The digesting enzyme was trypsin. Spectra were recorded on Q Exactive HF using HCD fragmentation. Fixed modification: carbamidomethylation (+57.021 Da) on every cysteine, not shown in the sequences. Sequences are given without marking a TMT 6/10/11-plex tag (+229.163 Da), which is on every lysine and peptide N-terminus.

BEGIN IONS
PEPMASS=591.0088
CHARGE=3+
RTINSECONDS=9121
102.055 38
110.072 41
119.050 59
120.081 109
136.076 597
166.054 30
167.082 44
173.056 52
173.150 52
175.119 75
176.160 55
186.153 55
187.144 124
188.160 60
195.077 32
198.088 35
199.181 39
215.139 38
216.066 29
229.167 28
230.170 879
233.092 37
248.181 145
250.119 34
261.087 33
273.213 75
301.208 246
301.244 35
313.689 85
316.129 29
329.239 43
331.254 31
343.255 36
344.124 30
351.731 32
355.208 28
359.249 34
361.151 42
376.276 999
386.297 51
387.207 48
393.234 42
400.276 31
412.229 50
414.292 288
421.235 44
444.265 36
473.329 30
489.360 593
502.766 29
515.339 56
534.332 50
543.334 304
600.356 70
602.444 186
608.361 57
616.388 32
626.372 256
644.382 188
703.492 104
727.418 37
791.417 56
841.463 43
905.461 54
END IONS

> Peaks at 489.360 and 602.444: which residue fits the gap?
Delta = 113.084; match: leucine or isoleucine (L/I) (residue mass 113.084).

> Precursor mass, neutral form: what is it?
Using (m/z − 1.00728) × 3, the mass is 1770.005 Da.

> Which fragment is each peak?
102.055,imm E
136.076,imm Y
187.144,int(TL-CO)
215.139,int(TL)
230.170,intact tag
273.213,a1
301.208,b1
359.249,y1-NH3
376.276,y1
386.297,a2
414.292,b2
489.360,y2
515.339,a3
543.334,b3
602.444,y3
616.388,a4
626.372,b4-H2O
644.382,b4
703.492,y4
727.418,b5-CH4SO
791.417,b5
841.463,b6-CH4SO
905.461,b6

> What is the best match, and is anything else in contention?
ALETM[+15.9949]NYTLIK
Estimated confidence: 99%